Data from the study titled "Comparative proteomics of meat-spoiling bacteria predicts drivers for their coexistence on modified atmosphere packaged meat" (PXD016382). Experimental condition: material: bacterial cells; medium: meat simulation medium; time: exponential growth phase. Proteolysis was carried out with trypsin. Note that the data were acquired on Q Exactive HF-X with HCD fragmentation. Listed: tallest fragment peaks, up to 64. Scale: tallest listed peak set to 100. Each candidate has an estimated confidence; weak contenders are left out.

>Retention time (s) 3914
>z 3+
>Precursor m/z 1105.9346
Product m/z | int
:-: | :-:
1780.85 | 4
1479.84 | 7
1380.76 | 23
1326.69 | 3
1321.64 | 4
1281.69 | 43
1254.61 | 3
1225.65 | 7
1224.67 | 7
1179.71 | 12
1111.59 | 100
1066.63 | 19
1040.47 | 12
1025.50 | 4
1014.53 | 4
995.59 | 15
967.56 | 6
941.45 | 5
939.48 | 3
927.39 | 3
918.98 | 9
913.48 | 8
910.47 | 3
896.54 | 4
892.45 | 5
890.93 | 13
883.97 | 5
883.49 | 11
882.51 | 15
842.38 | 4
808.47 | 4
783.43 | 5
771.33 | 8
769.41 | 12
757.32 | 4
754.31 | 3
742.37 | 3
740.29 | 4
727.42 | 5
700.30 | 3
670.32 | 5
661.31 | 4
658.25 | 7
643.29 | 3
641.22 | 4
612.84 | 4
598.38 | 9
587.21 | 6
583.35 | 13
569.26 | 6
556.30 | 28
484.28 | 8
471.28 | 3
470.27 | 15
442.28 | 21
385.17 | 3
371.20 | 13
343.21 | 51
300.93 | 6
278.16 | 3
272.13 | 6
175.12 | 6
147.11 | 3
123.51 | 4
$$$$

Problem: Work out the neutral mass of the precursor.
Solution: With 1.00728 as the proton mass, (m/z − 1.00728) × 3 = 3314.782 Da.

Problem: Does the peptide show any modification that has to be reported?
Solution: None.

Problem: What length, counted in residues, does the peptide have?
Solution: Length: 33 residues.

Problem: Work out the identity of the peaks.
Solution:
1111.59 y11
343.21 y3
1281.69 y13
556.30 y11++
1380.76 y14
442.28 y4
1066.63 b11
470.27 b5
995.59 b10
882.51 b9
583.35 b6
371.20 b4
1179.71 b12
598.38 y6
913.48 y9
1224.67 y12
1479.84 y15
175.12 y1
272.13 b3
727.42 y7
1014.53 y10
612.84 y12++

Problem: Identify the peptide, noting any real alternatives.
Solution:
#1 VGDVVIGELLAIDNDNQAVVGLPTGEEGVVPAR, probability 0.99

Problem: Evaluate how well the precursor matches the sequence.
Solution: The m/z should be 1105.9192 in theory, so the error is +13.9 ppm.

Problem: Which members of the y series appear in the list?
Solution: y1, y3, y4, y6, y7, y9, y10, y11, y12, y13, y14 and y15.

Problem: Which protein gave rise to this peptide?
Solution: 30S ribosomal protein S1 (rpsA, A0AB35G0T7, Leuconostoc gelidum), residues 21 to 53.

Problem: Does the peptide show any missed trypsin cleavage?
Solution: The peptide contains none.